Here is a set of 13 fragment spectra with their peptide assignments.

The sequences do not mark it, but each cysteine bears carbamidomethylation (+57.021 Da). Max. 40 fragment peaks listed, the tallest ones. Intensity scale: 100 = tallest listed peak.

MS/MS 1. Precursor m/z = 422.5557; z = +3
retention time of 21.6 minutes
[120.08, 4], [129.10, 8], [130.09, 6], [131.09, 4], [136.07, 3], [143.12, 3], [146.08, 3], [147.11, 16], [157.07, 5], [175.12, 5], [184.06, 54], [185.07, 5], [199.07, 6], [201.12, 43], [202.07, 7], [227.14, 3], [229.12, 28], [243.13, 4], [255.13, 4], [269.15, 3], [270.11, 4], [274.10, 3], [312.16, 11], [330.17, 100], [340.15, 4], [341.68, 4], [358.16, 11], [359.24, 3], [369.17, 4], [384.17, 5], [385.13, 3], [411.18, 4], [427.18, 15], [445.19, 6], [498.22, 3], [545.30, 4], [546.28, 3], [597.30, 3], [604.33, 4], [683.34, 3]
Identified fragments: 175.12 = y1; 546.28 = y4; 683.34 = y5
Shortlist:
#1 [Gln->pyro-Glu]-QTELKHELER (0.90)
Mods: cyclisation to pyroglutamate on the N-terminus
Theoretical neutral mass: 1264.6412 Da
Organism: Caenorhabditis elegans
Neutral mass: 1264.645 Da

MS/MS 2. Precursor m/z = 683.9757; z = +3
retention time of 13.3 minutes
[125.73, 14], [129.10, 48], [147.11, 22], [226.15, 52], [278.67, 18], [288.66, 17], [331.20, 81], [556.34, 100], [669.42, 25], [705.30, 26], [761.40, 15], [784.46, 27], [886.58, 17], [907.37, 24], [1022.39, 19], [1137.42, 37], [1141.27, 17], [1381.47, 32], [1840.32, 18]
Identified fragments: 129.10 = y1-H2O; 147.11 = y1; 226.15 = PK internal; 278.67 = y5^2; 331.20 = y3; 556.34 = y5; 669.42 = y6; 705.30 = b7; 784.46 = y7; 907.37 = b9; 1022.39 = b10; 1137.42 = b11; 1381.47 = b13
Shortlist:
#1 KAESSDSSDDDEDLPKPSK (0.99)
Mods: none
Theoretical neutral mass: 2048.9022 Da
Organism: Caenorhabditis elegans
Neutral mass: 2048.905 Da

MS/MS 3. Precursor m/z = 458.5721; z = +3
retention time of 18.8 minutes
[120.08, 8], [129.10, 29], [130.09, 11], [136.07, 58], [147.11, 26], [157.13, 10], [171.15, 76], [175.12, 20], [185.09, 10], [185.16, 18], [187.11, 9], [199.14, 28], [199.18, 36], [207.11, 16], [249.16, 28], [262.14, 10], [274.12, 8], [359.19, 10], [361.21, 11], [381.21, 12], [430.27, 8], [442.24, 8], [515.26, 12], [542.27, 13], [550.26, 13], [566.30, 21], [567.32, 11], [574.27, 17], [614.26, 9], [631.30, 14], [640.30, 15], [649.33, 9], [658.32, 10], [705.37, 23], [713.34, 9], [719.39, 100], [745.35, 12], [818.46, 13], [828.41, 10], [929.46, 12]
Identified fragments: 175.12 = y1; 199.18 = a2; 430.27 = y4; 542.27 = y10-CH4SO^2; 574.27 = y10^2; 828.41 = y7; 929.46 = y8
Shortlist:
#1 IIAM[Oxidation]TCTHAALR (0.90)
Mods: oxidation on M4
Theoretical neutral mass: 1372.6955 Da
Organism: Caenorhabditis elegans
Neutral mass: 1372.694 Da

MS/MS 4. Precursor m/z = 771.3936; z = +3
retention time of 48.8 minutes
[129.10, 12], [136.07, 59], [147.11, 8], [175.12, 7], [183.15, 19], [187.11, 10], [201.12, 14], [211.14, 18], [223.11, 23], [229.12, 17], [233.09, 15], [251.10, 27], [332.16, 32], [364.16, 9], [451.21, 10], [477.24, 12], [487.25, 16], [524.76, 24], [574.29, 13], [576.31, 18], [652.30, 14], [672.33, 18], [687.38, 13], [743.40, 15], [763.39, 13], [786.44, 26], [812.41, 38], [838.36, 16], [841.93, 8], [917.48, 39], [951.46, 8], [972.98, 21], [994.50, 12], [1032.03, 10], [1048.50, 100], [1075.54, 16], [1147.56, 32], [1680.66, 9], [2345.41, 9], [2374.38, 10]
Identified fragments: 136.07 = imm(Y); 175.12 = y1; 183.15 = PL-CO internal; 187.11 = SV internal; 201.12 = VE-CO internal; 211.14 = PL internal; 223.11 = a2; 229.12 = VE internal; 233.09 = b2-H2O; 251.10 = b2; 332.16 = b3-H2O; 364.16 = PEH internal; 477.24 = LPEH internal; 524.76 = y9^2; 574.29 = y10^2; 576.31 = PEHLV internal; 652.30 = y5; 687.38 = PLPEHL internal; 812.41 = y14^2; 838.36 = y7; 917.48 = y16^2; 951.46 = y8; 972.98 = y17-H2O^2; 1048.50 = y9; 1147.56 = y10
Shortlist:
#1 YSVEPLPEHLVPIADQEYGR (0.90)
Mods: none
Theoretical neutral mass: 2311.1485 Da
Organism: Caenorhabditis elegans
Neutral mass: 2311.159 Da

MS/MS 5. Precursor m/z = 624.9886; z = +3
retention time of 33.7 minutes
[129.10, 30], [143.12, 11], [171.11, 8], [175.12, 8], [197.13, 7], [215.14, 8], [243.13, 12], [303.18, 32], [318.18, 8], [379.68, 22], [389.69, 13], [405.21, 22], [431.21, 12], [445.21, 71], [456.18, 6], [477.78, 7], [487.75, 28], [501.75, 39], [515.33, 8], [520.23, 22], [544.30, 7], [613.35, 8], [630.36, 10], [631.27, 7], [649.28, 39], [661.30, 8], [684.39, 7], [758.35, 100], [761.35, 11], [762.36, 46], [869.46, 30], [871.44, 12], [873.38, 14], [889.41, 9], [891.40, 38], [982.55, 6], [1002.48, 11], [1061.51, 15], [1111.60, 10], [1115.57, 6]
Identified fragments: 129.10 = y1-H2O; 318.18 = y3; 405.21 = y4; 520.23 = y5; 613.35 = b5; 631.27 = y6-H2O; 649.28 = y6; 684.39 = b6; 762.36 = y7; 869.46 = b8; 871.44 = y16-H2O^2; 873.38 = y8-H2O; 891.40 = y8; 982.55 = b9; 1061.51 = y10; 1111.60 = b10
Shortlist:
#1 LKELEAQGLELEDSGNK (0.99)
Mods: none
Theoretical neutral mass: 1871.9476 Da
Organism: Caenorhabditis elegans
Neutral mass: 1871.944 Da

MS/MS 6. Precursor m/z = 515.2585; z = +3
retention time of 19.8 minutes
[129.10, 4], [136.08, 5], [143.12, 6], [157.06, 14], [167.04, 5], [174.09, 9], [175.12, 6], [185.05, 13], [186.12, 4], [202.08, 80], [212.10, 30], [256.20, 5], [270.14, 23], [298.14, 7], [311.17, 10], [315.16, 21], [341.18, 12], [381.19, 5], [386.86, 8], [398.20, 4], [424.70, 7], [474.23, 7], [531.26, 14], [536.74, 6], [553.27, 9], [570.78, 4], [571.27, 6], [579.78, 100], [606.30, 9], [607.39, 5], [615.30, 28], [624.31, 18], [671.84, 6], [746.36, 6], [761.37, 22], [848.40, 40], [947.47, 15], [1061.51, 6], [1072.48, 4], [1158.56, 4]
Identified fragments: 136.08 = imm(Y); 174.09 = a2; 175.12 = y1; 185.05 = b2-NH3; 202.08 = b2; 212.10 = PN internal; 298.14 = b3-NH3; 311.17 = PNV internal; 315.16 = b3; 381.19 = y6^2; 398.20 = PNVS internal; 424.70 = y7^2; 474.23 = y8^2; 531.26 = y9^2; 553.27 = y4; 570.78 = y10-H2O^2; 571.27 = y10-NH3^2; 579.78 = y10^2; 606.30 = y5-H2O; 615.30 = y11^2; 624.31 = y5; 671.84 = y12^2; 761.37 = y6; 848.40 = y7; 947.47 = y8; 1061.51 = y9; 1158.56 = y10
Shortlist:
#1 SNLAPNVSHATNYR (0.99)
Mods: none
Theoretical neutral mass: 1542.7539 Da
Organism: Caenorhabditis elegans
Neutral mass: 1542.754 Da

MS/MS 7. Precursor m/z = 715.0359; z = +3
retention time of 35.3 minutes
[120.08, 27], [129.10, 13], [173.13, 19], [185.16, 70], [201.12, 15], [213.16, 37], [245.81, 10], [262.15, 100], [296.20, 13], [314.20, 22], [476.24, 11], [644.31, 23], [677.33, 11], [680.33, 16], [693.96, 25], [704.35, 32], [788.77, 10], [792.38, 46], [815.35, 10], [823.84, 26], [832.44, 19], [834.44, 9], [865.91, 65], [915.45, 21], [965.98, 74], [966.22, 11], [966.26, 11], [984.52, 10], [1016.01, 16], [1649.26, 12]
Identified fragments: 120.08 = imm(F); 173.13 = VT-CO internal; 185.16 = a2; 201.12 = VT internal; 213.16 = b2; 262.15 = y2; 296.20 = b3-H2O; 314.20 = b3; 476.24 = y4; 644.31 = y16^3; 680.33 = y11^2; 704.35 = y6; 792.38 = y13^2; 832.44 = y7; 865.91 = y14^2; 915.45 = y15^2; 965.98 = y16^2
Shortlist:
#1 IVTVFSHENFHKLDVDSR (0.99)
Mods: none
Theoretical neutral mass: 2142.0858 Da
Organism: Caenorhabditis elegans
Neutral mass: 2142.086 Da

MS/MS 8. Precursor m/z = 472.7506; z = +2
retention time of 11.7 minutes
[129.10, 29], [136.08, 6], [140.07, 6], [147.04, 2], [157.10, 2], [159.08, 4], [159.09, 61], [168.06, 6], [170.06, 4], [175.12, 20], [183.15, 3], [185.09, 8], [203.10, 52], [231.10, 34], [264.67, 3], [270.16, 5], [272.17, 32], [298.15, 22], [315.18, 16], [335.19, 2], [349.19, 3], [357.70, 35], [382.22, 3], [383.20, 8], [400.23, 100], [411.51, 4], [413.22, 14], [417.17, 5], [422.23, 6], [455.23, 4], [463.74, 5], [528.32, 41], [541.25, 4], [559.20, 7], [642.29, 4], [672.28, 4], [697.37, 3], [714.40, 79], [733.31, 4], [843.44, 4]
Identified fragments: 159.09 = imm(W); 175.12 = y1; 203.10 = a2; 231.10 = b2; 264.67 = y4^2; 315.18 = WK internal; 349.19 = y5-NH3^2; 357.70 = y5^2; 382.22 = y3-H2O; 383.20 = y3-NH3; 400.23 = y3; 413.22 = y6-H2O^2; 417.17 = b3; 422.23 = y6^2; 463.74 = parent-H2O^2; 528.32 = y4; 697.37 = y5-NH3; 714.40 = y5; 843.44 = y6
Shortlist:
#1 TEWKPQR (0.99)
Mods: none
Theoretical neutral mass: 943.4876 Da
Organism: Caenorhabditis elegans
Neutral mass: 943.487 Da

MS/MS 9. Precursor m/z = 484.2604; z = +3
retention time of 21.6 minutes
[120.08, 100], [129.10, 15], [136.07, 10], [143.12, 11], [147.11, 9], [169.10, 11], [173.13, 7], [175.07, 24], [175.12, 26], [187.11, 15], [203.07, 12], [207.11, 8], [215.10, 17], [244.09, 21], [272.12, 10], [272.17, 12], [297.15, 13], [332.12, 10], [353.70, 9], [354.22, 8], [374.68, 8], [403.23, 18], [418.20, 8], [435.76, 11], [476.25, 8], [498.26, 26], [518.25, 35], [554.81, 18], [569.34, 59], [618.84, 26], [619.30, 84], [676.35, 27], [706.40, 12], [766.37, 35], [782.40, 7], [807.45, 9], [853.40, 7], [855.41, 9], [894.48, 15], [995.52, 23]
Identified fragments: 175.12 = y1; 187.11 = a2; 215.10 = b2; 244.09 = DGA internal; 272.12 = b3; 353.70 = y6^2; 498.26 = y9^2; 554.81 = y10^2; 569.34 = y5; 618.84 = y12^2; 676.35 = y13^2; 706.40 = y6; 807.45 = y7; 894.48 = y8; 995.52 = y9
Shortlist:
#1 VDGAITSTHPSPIR (0.99)
Mods: none
Theoretical neutral mass: 1449.7576 Da
Organism: Caenorhabditis elegans
Neutral mass: 1449.759 Da

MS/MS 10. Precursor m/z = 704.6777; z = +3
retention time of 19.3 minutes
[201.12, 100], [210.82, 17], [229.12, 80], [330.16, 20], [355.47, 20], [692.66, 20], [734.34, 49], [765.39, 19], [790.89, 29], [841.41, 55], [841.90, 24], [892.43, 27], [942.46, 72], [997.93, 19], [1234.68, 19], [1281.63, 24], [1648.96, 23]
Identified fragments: 201.12 = a2; 229.12 = b2; 330.16 = b3; 734.34 = y14^2; 765.39 = y7; 790.89 = y15^2; 841.41 = y16^2; 942.46 = y18^2; 1281.63 = y12
Shortlist:
#1 VETTTIDASGDEKTTVETSK (0.90)
Mods: none
Theoretical neutral mass: 2111.0118 Da
Organism: Caenorhabditis elegans
Neutral mass: 2111.011 Da

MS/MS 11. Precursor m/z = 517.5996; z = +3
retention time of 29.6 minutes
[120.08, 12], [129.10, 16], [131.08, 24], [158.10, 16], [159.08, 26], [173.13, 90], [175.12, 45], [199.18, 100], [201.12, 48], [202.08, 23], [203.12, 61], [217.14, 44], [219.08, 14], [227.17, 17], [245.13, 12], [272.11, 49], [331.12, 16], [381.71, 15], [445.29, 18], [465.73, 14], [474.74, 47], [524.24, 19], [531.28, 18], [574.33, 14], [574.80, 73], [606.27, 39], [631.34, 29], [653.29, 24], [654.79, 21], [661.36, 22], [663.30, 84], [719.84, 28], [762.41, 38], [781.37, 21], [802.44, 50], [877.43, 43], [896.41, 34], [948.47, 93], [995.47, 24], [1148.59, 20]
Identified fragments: 131.08 = a2; 159.08 = b2; 173.13 = IS-CO internal; 175.12 = y1; 201.12 = IS internal; 217.14 = MI-CO internal; 219.08 = SM internal; 245.13 = MI internal; 272.11 = b3-H2O; 381.71 = y7^2; 445.29 = y4; 465.73 = y9-H2O^2; 474.74 = y9^2; 531.28 = y10^2; 574.33 = y5; 574.80 = y11^2; 631.34 = y12^2; 661.36 = y6; 762.41 = y7; 877.43 = y8; 948.47 = y9; 1148.59 = y11
Shortlist:
#1 ASMISIADTSEAAKR (0.99)
Mods: none
Theoretical neutral mass: 1549.7770 Da
Organism: Caenorhabditis elegans
Neutral mass: 1549.777 Da

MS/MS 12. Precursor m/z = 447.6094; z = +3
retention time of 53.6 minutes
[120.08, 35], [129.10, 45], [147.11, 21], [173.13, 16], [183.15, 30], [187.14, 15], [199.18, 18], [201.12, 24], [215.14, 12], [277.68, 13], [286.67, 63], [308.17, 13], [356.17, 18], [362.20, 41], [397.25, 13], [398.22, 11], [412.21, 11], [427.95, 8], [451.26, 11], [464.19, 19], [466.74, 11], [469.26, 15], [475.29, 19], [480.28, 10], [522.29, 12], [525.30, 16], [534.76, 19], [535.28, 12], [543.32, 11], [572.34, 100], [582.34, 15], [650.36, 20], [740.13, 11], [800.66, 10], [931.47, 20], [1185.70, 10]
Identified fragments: 129.10 = y1-H2O; 147.11 = y1; 173.13 = SL-CO internal; 187.14 = a2; 201.12 = SL internal; 215.14 = b2; 286.67 = y6^2; 362.20 = y4; 412.21 = b4-H2O; 475.29 = y5; 525.30 = b5-H2O; 543.32 = b5; 572.34 = y6
Shortlist:
#1 TLQSLLIPIGASK (0.99)
Mods: none
Theoretical neutral mass: 1339.8075 Da
Organism: Caenorhabditis elegans
Neutral mass: 1339.806 Da

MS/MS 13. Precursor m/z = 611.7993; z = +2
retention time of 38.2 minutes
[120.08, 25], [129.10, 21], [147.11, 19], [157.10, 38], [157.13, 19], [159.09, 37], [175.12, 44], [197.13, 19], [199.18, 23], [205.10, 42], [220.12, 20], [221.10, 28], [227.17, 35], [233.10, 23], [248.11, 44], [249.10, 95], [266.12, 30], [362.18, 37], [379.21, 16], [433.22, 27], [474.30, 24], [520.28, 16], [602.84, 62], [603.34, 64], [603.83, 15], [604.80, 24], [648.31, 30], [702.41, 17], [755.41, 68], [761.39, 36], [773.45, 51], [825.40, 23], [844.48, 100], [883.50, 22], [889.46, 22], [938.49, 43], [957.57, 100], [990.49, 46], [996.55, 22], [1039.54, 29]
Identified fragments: 175.12 = y1; 205.10 = a2; 233.10 = b2; 648.31 = y5; 761.39 = y6; 889.46 = y7; 990.49 = y8
Shortlist:
#1 TMTQLNIMDR (0.99)
Mods: none
Theoretical neutral mass: 1221.5846 Da
Neutral mass: 1221.584 Da

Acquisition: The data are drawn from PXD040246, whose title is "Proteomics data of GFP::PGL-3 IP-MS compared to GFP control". Organism of origin: Caenorhabditis elegans. Immunoprecipitation-mass spectrometry was used to identify protein components of PGL granules in heat-stressed Caenorhabditis elegans embryos. GFP::PGL-3 was pulled down with GFP-Trap beads from extracts of embryos grown at 26 °C and compared with a GFP-only control pull-down. Sample details: material: embryos; treatment: heat stress (26 °C); extract: GFP-Trap immunoprecipitation. Digestion was done with trypsin. The peptide ions were fragmented by HCD; the mass spectrometer was Orbitrap Exploris 480.